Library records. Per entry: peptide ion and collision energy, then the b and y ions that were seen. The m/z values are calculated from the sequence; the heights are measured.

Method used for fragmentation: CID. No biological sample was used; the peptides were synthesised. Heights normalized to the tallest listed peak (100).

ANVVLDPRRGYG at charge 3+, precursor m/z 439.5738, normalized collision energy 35
#1 {186.087, 10} (b2)
#2 {285.156, 8} (b3)
#3 {353.193, 100} (y6++)
#4 {384.224, 4} (b4)
#5 {410.707, 4} (y7++)
#6 {467.249, 31} (y8++)
#7 {497.308, 2} (b5)
#8 {516.783, 38} (y9++)
#9 {566.317, 33} (y10++)
#10 {612.335, 24} (b6)
#11 {623.339, 2} (y11++)

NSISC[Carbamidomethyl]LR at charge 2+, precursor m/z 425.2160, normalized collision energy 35
#1 {175.119, 7} (y1)
#2 {202.082, 19} (b2)
#3 {288.203, 6} (y2)
#4 {315.166, 43} (b3)
#5 {324.679, 6} (y5++)
#6 {368.195, 6} (y6++)
#7 {402.198, 6} (b4)
#8 {448.234, 9} (y3)
#9 {535.266, 100} (y4)
#10 {562.229, 3} (b5)
#11 {648.350, 50} (y5)
#12 {675.313, 3} (b6)
#13 {735.382, 1} (y6)

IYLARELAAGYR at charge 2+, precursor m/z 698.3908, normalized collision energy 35
#1 {277.155, 11} (b2)
#2 {338.182, 2} (y2)
#3 {390.239, 3} (b3)
#4 {395.204, 6} (y3)
#5 {461.276, 2} (b4)
#6 {466.241, 8} (y4)
#7 {468.257, 3} (y8++)
#8 {501.293, 2} (b9++)
#9 {503.775, 6} (y9++)
#10 {537.278, 13} (y5)
#11 {560.317, 10} (y10++)
#12 {611.335, 3} (b11++)
#13 {617.377, 9} (b5)
#14 {641.849, 100} (y11++)
#15 {650.362, 21} (y6)
#16 {746.420, 13} (b6)
#17 {779.405, 24} (y7)
#18 {859.504, 9} (b7)
#19 {930.541, 14} (b8)
#20 {935.506, 3} (y8)
#21 {1001.578, 16} (b9)
#22 {1006.543, 1} (y9)
#23 {1058.599, 15} (b10)
#24 {1119.627, 2} (y10)
#25 {1221.663, 18} (b11)

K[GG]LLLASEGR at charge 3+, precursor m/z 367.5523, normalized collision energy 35
#1 {181.095, 1} (y3++)
#2 {224.611, 53} (y4++)
#3 {232.140, 37} (y2)
#4 {235.160, 12} (b3++)
#5 {260.130, 33} (y5++)
#6 {291.702, 33} (b4++)
#7 {316.672, 29} (y6++)
#8 {327.221, 89} (b5++)
#9 {356.229, 63} (b2)
#10 {361.183, 31} (y3)
#11 {373.214, 2} (y7++)
#12 {429.756, 5} (y8++)
#13 {435.258, 23} (b7++)
#14 {448.215, 88} (y4)
#15 {463.769, 1} (b8++)
#16 {469.313, 100} (b3)
#17 {519.252, 43} (y5)
#18 {582.397, 41} (b4)
#19 {632.336, 7} (y6)
#20 {653.434, 25} (b5)
#21 {740.466, 2} (b6)

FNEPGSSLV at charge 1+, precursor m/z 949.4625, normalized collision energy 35
#1 {545.235, 2} (b5)
#2 {559.309, 100} (y6)
#3 {632.267, 5} (b6)
#4 {688.351, 11} (y7)
#5 {719.299, 19} (b7)
#6 {802.394, 3} (y8)
#7 {832.384, 65} (b8)

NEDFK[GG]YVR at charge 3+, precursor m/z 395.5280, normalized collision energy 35
#1 {175.119, 14} (y1)
#2 {219.129, 7} (y3++)
#3 {244.093, 14} (b2)
#4 {274.187, 25} (y2)
#5 {340.198, 26} (y4++)
#6 {359.120, 9} (b3)
#7 {374.667, 38} (b5++)
#8 {413.732, 19} (y5++)
#9 {437.251, 100} (y3)
#10 {456.198, 5} (b6++)
#11 {471.246, 41} (y6++)
#12 {505.733, 6} (b7++)
#13 {506.188, 12} (b4)
#14 {535.767, 24} (y7++)
#15 {679.389, 1} (y4)
#16 {748.326, 1} (b5)

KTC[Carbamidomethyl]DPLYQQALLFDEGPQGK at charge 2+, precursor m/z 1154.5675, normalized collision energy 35
#1 {429.246, 8} (y4)
#2 {486.267, 24} (y5)
#3 {505.208, 61} (b4)
#4 {615.310, 43} (y6)
#5 {651.838, 2} (y12++)
#6 {715.344, 10} (b6)
#7 {716.369, 4} (b12++)
#8 {730.337, 32} (y7)
#9 {797.399, 2} (y14++)
#10 {847.416, 2} (b14++)
#11 {877.405, 48} (y8)
#12 {878.408, 45} (b7)
#13 {902.467, 10} (y16++)
#14 {911.938, 2} (b15++)
#15 {940.448, 1} (b16++)
#16 {988.975, 4} (b17++)
#17 {990.489, 57} (y9)
#18 {1006.466, 16} (b8)
#19 {1039.996, 2} (y18++)
#20 {1081.515, 7} (b19++)
#21 {1090.520, 23} (y19++)
#22 {1103.573, 32} (y10)
#23 {1134.525, 11} (b9)
#24 {1174.610, 26} (y11)
#25 {1205.562, 13} (b10)
#26 {1302.669, 24} (y12)
#27 {1318.646, 30} (b11)
#28 {1430.727, 20} (y13)
#29 {1431.730, 49} (b12)
#30 {1578.798, 23} (b13)
#31 {1593.791, 21} (y14)
#32 {1693.825, 39} (b14)
#33 {1706.875, 1} (y15)
#34 {1803.928, 100} (y16)
#35 {1822.868, 14} (b15)
#36 {1879.890, 7} (b16)
#37 {1918.954, 3} (y17)

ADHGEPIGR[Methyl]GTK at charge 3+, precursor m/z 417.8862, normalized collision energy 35
#1 {147.113, 3} (y1)
#2 {187.071, 10} (b2)
#3 {266.664, 3} (y5++)
#4 {304.127, 16} (b6++)
#5 {305.182, 3} (y3)
#6 {324.130, 26} (b3)
#7 {360.669, 26} (b7++)
#8 {371.732, 100} (y7++)
#9 {381.152, 6} (b4)
#10 {389.180, 6} (b8++)
#11 {436.253, 3} (y8++)
#12 {464.764, 90} (y9++)
#13 {502.749, 3} (b10++)
#14 {510.194, 29} (b5)
#15 {532.320, 45} (y5)
#16 {533.294, 77} (y10++)
#17 {553.273, 29} (b11++)
#18 {590.807, 6} (y11++)
#19 {607.247, 10} (b6)
#20 {742.457, 6} (y7)

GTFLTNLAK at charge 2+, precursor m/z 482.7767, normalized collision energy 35
#1 {147.113, 5} (y1)
#2 {159.076, 9} (b2)
#3 {218.150, 9} (y2)
#4 {306.145, 12} (b3)
#5 {331.234, 3} (y3)
#6 {403.742, 100} (y7++)
#7 {419.229, 38} (b4)
#8 {445.277, 25} (y4)
#9 {454.266, 1} (y8++)
#10 {520.277, 14} (b5)
#11 {546.325, 77} (y5)
#12 {634.320, 3} (b6)
#13 {659.409, 50} (y6)
#14 {747.404, 8} (b7)
#15 {806.477, 61} (y7)
#16 {818.441, 13} (b8)